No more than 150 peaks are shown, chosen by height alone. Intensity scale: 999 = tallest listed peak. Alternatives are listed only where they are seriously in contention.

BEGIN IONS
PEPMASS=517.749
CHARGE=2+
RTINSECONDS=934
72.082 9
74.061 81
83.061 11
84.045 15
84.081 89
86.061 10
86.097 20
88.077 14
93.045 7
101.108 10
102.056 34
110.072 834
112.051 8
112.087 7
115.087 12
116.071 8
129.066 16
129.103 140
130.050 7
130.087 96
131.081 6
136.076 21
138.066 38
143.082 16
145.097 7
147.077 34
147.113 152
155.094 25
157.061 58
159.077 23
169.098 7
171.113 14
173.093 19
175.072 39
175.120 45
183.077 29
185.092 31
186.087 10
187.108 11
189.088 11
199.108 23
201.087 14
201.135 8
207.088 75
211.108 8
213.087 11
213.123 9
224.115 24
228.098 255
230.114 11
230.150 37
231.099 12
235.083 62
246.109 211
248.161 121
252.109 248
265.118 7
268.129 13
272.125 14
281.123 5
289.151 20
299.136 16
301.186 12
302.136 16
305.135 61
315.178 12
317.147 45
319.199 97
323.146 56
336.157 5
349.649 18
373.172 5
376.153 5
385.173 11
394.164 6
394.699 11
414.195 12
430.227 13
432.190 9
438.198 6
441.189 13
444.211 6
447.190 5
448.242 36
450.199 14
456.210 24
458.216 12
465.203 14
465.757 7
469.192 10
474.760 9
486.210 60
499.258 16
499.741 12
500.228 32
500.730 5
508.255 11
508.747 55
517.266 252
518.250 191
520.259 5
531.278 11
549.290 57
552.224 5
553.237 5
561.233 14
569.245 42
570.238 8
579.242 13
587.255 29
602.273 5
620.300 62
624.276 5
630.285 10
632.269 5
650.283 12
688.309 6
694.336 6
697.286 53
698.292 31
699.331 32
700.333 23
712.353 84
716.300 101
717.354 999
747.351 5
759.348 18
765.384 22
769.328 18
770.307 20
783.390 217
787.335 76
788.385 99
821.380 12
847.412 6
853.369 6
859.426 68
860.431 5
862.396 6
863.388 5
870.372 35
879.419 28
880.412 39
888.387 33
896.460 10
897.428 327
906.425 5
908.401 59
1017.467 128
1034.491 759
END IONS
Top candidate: HNAYTEATK [99%]
Elemental formula: C44H67N13O16
Share of listed intensity explained: 56%
Cleavages seen: 8 of 8
Protein: Splicing factor 3B subunit 3 (SF3B3, Q15393)
Protein positions: 804-812
Species: Homo sapiens
Order not shown by the fragments: none
Peak labels: 147.113 [y1] | 248.161 [y2] | 319.199 [y3] | 448.242 [y4] | 549.290 [y5] | 712.353 [y6] | 783.390 [y7] | 897.428 [y8] | 252.109 [b2] | 323.146 [b3] | 486.210 [b4] | 587.255 [b5] | 716.300 [b6] | 787.335 [b7] | 888.387 [b8] | 129.103 [y1-H2O] | 130.087 [y1-NH3] | 230.150 [y2-H2O] | 301.186 [y3-H2O] | 430.227 [y4-H2O] | 531.278 [y5-H2O] | 694.336 [y6-H2O] | 765.384 [y7-H2O] | 879.419 [y8-H2O] | 880.412 [y8-NH3] | 235.083 [b2-NH3] | 305.135 [b3-H2O] | 569.245 [b5-H2O] | 570.238 [b5-NH3] | 349.649 [b6-H2O++] | 769.328 [b7-H2O] | 770.307 [b7-NH3] | 870.372 [b8-H2O] | 224.115 [a2] | 458.216 [a4] | 688.309 [a6] | 759.348 [a7] | 508.747 [precursor-H2O++] | 1034.491 [precursor] | 145.097 [int AT-CO] | 173.093 [int AT] | 183.077 [int EA-H2O] | 186.087 [int NA] | 201.087 [int EA] | 213.087 [int TE-H2O] | 231.099 [int TE] | 265.118 [int YT] | 302.136 [int TEA] | 336.157 [int AYT] | 376.153 [int YTE-H2O] | 394.164 [int YTE] | 450.199 [int NAYT] | 74.061 [immonium T] | 84.045 [immonium E-H2O] | 84.081 [immonium K-NH3] | 101.108 [immonium K] | 102.056 [immonium E] | 110.072 [immonium H] | 136.076 [immonium Y]

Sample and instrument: Source species: Homo sapiens. Sample details: extract: MHC class I immunoprecipitated peptides. These are peptides measured without any protease digest. Instrument | orbitrap.